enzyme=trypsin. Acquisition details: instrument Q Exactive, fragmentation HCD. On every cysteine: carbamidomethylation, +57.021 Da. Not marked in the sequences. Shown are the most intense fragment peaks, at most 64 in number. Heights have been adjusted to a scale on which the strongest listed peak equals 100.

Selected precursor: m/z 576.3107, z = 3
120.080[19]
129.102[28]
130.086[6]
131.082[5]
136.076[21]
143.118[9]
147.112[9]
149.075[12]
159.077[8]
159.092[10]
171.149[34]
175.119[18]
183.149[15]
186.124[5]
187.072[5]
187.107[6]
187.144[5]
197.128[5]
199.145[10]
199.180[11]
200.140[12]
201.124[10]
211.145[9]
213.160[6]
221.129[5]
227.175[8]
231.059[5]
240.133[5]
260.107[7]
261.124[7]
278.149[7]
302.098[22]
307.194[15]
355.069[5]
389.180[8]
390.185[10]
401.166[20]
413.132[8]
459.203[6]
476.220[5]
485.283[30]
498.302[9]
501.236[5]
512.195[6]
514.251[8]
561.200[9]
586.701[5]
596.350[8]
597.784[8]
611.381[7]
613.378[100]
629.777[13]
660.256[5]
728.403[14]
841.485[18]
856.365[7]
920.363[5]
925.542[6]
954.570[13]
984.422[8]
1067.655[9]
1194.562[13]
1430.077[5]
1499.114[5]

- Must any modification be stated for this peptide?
  Modifications to report: none.

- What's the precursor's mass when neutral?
  It comes to 1725.910 Da, via (m/z − 1.00728) × 3.

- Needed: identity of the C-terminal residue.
  Lysine, K.

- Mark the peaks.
  y1-H2O at 129.10, y1-NH3 at 130.09, y1 at 147.11, b2 at 260.11, internal DDA at 302.10, y5++ at 307.19, internal DDAV at 401.17, b5 at 561.20, y5-NH3 at 596.35, y5 at 613.38, b6 at 660.26, y6 at 728.40, y7 at 841.49, y8 at 954.57, y9 at 1067.66, b11-NH3 at 1194.56

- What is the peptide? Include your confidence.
  MQDDAVIILDPVNRK
Probability correct: 99%
Alternatives: nothing close

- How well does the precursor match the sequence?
  Calculated m/z 576.3101 implies an error of +1.1 ppm.

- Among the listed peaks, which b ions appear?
  b2, b5 and b6.

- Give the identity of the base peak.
  m/z 613.378: y5, the last 5 residues (PVNRK), charge 1+.

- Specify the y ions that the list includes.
  y1, y5, y6, y7, y8 and y9.